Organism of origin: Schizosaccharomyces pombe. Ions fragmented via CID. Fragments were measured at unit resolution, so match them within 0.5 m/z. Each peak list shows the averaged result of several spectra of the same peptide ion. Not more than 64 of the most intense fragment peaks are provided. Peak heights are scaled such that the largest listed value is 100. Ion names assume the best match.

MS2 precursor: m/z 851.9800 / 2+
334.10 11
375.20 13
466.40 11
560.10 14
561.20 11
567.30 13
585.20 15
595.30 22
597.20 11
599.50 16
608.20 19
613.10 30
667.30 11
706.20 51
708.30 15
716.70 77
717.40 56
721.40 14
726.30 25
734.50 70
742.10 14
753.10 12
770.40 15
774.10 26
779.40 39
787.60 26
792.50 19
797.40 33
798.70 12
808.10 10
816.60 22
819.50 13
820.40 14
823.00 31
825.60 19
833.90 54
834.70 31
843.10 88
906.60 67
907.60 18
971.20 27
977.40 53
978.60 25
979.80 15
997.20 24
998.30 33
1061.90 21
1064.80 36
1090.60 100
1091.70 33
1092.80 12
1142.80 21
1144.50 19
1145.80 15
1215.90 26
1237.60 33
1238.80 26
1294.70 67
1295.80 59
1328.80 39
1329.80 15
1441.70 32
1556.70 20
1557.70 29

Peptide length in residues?
Peptide length = 16 residues.

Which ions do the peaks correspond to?
375.20  y3+ +LDK
706.20  y6+ +FAI
819.50  y7+ +I
906.60  y8+ +S
977.40  y9+ +A
1090.60  y10+ +L
1237.60  y11+ +F
1294.70  y12+ +G
716.70  y13++ +H
466.40  b5+
613.10  b6+ +F
726.30  b7+ +L
797.40  b8+ +A
1144.50  b11+ +SIF
1328.80  b13+ +AI
1441.70  b14+ +L
721.40  b14++
1556.70  b15+ +D
595.30  b6-H2O+
708.30  b7-H2O+
585.20  a6+
779.40  b8-H2O+ or b15++
843.10  p-H2O++
907.60  y8+ isotope
978.60  y9+ isotope
1091.70  y10+ isotope
1295.80  y12+ isotope
1329.80  b13+ isotope

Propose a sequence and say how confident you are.
ISAHGFLASIFAILDK (0.99)

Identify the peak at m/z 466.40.
Identity of m/z 466.40: b5+ - the first 5 residues (ISAHG), charge 1+.